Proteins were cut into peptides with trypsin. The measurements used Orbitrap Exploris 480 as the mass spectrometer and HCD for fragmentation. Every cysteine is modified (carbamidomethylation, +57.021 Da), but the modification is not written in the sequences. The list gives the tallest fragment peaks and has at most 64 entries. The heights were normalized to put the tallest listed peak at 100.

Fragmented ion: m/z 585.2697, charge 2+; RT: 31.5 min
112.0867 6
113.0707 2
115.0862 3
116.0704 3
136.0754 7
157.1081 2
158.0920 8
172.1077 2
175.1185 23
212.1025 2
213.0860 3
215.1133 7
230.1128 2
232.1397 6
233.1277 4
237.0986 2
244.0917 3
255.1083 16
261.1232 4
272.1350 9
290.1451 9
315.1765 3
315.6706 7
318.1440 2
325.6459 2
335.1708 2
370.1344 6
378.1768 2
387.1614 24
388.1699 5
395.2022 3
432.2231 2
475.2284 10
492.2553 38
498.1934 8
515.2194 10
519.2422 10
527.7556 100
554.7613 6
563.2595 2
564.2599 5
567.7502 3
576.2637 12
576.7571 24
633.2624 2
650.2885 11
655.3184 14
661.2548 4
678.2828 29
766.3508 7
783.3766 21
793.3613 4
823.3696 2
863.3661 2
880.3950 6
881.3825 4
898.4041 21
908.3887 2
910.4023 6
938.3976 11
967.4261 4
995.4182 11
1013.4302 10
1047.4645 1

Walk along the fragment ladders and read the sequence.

Precursor m/z = 585.2697, charge = 2+, neutral mass = 1168.525 Da.

y series, C-terminal end first, starting from the mass of water plus a proton (19.018):
y1 175.1185: +156.1007 = R
y2 232.1397: +57.0212 = G
y3 395.2022: +163.0625 = Y
y4 492.2553: +97.0531 = P
y5 655.3184: +163.0631 = Y
y6 783.3766: +128.0582 = Q
y7 898.4041: +115.0275 = D
MH+ exceeds the last y ion by 271.13, corresponding to a gap, perhaps D + R

b ions, from the N-terminus, starting at a proton (1.007):
b2 272.1350: +271.1277 = a gap, perhaps D + R
b3 387.1614: +115.0264 = D
b4 515.2194: +128.0580 = Q
b5 678.2828: +163.0634 = Y
b7 938.3976: +260.1148 = a gap, perhaps L/I + M(+15.99), or P + Y
b8 995.4182: +57.0206 = G
From the final b ion to the whole peptide (MH+ minus water): 156.10 = R

What the steps support is <gap 271.1277>DQYPYGR; they leave the rest open.

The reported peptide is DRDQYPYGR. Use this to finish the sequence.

271.1277: DR, 271.128 by calculation
Calculated mass 1168.526 Da; observed 1168.525 Da.

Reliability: 99%
Marked peaks: 112.0867 imm R-NH3; 136.0754 imm Y; 157.1081 y1-H2O; 158.0920 y1-NH3; 175.1185 y1; 215.1133 y2-NH3; 232.1397 y2; 233.1277 int. YP-CO; 244.0917 int. DQ; 255.1083 b2-NH3; 261.1232 int. YP; 272.1350 b2; 318.1440 int. PYG; 370.1344 b3-NH3; 378.1768 y3-NH3; 387.1614 b3; 388.1699 b6++; 395.2022 y3; 475.2284 y4-NH3; 492.2553 y4; 498.1934 b4-NH3; 515.2194 b4; 519.2422 y8-NH3++; 527.7556 y8++; 563.2595 int. RDQY; 576.2637 p-H2O++; 576.7571 p-NH3++; 650.2885 a5; 655.3184 y5; 661.2548 b5-NH3; 678.2828 b5; 766.3508 y6-NH3; 783.3766 y6; 880.3950 y7-H2O; 881.3825 y7-NH3; 898.4041 y7; 910.4023 a7; 938.3976 b7; 967.4261 a8; 995.4182 b8